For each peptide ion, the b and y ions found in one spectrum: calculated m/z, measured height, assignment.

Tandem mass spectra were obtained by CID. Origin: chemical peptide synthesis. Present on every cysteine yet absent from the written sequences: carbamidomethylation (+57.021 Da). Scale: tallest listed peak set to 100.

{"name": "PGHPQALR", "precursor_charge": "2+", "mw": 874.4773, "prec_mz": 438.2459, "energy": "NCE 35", "mzs": [155.081, 175.119, 195.100, 244.153, 259.130, 288.203, 292.140, 292.679, 351.190, 359.240, 361.209, 389.193, 389.720, 487.299, 517.252, 584.352, 588.289, 701.373, 721.410, 778.432], "intensities": [1, 4, 2, 1, 1, 2, 30, 12, 1, 4, 60, 2, 9, 3, 2, 100, 2, 4, 2, 2], "assignment": ["b2", "y1", "b4^2", "y4^2", "b5^2", "y2", "b3", "y5^2", "b7^2", "y3", "y6^2", "b4", "y7^2", "y4", "b5", "y5", "b6", "b7", "y6", "y7"]}

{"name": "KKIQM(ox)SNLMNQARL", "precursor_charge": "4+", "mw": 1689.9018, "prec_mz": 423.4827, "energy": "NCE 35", "mzs": [124.099, 129.102, 132.102, 166.785, 180.124, 244.153, 244.807, 257.197, 282.822, 288.203, 301.174, 320.516, 323.191, 359.240, 364.196, 366.695, 366.707, 370.281, 402.211, 423.237, 423.729, 444.897, 468.576, 480.258, 480.271, 487.299, 498.340, 520.610, 521.610, 523.774, 545.791, 597.292, 601.342, 602.812, 645.375, 661.321, 666.842, 702.360, 732.382, 732.407, 845.466, 846.450], "intensities": [1, 1, 3, 1, 1, 2, 1, 1, 1, 4, 18, 3, 1, 19, 20, 4, 4, 2, 13, 1, 1, 22, 4, 100, 100, 12, 1, 8, 5, 1, 39, 1, 36, 15, 1, 1, 2, 1, 2, 2, 1, 1], "assignment": ["b3^3", "b2^2", "y1", "b4^3", "y3^2", "y4^2", "b6^3", "b2", "b7^3", "y2", "y5^2", "b8^3", "b5^2", "y3", "b9^3", "y6^2", "b6^2", "b3", "b10^3", "y7^2", "b7^2", "b11^3", "b12^3", "y8^2", "b8^2", "y4", "b4", "b13^3", "y13^3", "y9^2", "b9^2", "y10^2", "y5", "b10^2", "b5", "y11^2", "b11^2", "b12^2", "y6", "b6", "y7", "b7"]}

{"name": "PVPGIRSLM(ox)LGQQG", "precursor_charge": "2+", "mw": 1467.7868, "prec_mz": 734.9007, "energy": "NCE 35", "mzs": [294.181, 332.156, 351.203, 354.214, 389.178, 464.287, 484.273, 502.262, 503.261, 540.815, 559.803, 569.326, 588.314, 620.388, 633.355, 636.840, 649.297, 686.374, 697.385, 707.420, 762.381, 820.504, 849.413, 967.539, 1005.515, 1080.623, 1118.599, 1137.645, 1175.620, 1265.703, 1272.673, 1371.741], "intensities": [1, 1, 1, 1, 1, 1, 1, 2, 1, 1, 1, 1, 1, 2, 2, 100, 2, 1, 11, 1, 1, 3, 1, 4, 2, 4, 1, 1, 1, 3, 8, 1], "assignment": ["b3", "y3", "b4", "b7^2", "y4", "b5", "b9^2", "y5", "y9^2", "b10^2", "y10^2", "b11^2", "y11^2", "b6", "b12^2", "y12^2", "y6", "y13^2", "b13^2", "b7", "y7", "b8", "y8", "b9", "y9", "b10", "y10", "b11", "y11", "b12", "y12", "y13"]}

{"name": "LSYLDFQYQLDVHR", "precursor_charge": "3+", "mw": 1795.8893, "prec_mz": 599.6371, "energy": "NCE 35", "mzs": [175.119, 201.123, 206.127, 312.178, 320.182, 364.187, 384.212, 411.246, 465.743, 477.271, 526.273, 529.773, 592.298, 603.307, 639.357, 660.820, 717.362, 739.366, 767.416, 798.894, 811.896, 842.410, 867.425, 930.479, 1030.488, 1058.538, 1158.547, 1205.606, 1320.633, 1386.658], "intensities": [1, 5, 1, 1, 1, 2, 1, 1, 1, 2, 3, 1, 2, 1, 2, 25, 27, 1, 1, 100, 1, 38, 1, 1, 1, 1, 1, 1, 1, 1], "assignment": ["y1", "b2", "y3^2", "y2", "y5^2", "b3", "y6^2", "y3", "y7^2", "b4", "y4", "y8^2", "b5", "y9^2", "y5", "y10^2", "y11^2", "b6", "y6", "y12^2", "b13^2", "y13^2", "b7", "y7", "b8", "y8", "b9", "y9", "y10", "b11"]}

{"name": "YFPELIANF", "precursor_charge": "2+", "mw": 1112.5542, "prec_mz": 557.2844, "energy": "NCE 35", "mzs": [166.086, 280.129, 311.139, 351.166, 408.192, 464.250, 537.234, 577.334, 650.318, 706.377, 763.403, 803.430, 834.440, 948.483, 950.498], "intensities": [8, 4, 2, 46, 1, 12, 2, 2, 9, 1, 100, 4, 8, 23, 1], "assignment": ["y1", "y2", "b2", "y3", "b3", "y4", "b4", "y5", "b5", "y6", "b6", "y7", "b7", "b8", "y8"]}

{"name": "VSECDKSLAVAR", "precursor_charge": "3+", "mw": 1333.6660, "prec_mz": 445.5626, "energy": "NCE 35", "mzs": [173.116, 175.119, 187.108, 208.634, 246.156, 265.176, 308.692, 316.150, 345.224, 360.155, 372.740, 403.671, 416.262, 430.253, 460.213, 476.181, 495.732, 510.269, 529.346, 545.266, 574.790, 580.784, 591.208, 616.378, 618.306, 719.303, 744.473, 806.335, 859.500, 919.419, 990.456], "intensities": [3, 1, 11, 4, 9, 4, 2, 1, 30, 2, 3, 3, 68, 4, 13, 2, 9, 23, 6, 3, 72, 1, 6, 4, 100, 6, 1, 9, 1, 3, 2], "assignment": ["y3^2", "y1", "b2", "y4^2", "y2", "y5^2", "y6^2", "b3", "y3", "b6^2", "y7^2", "b7^2", "y4", "y8^2", "b8^2", "b4", "b9^2", "y9^2", "y5", "b10^2", "y10^2", "b11^2", "b5", "y6", "y11^2", "b6", "y7", "b7", "y8", "b8", "b9"]}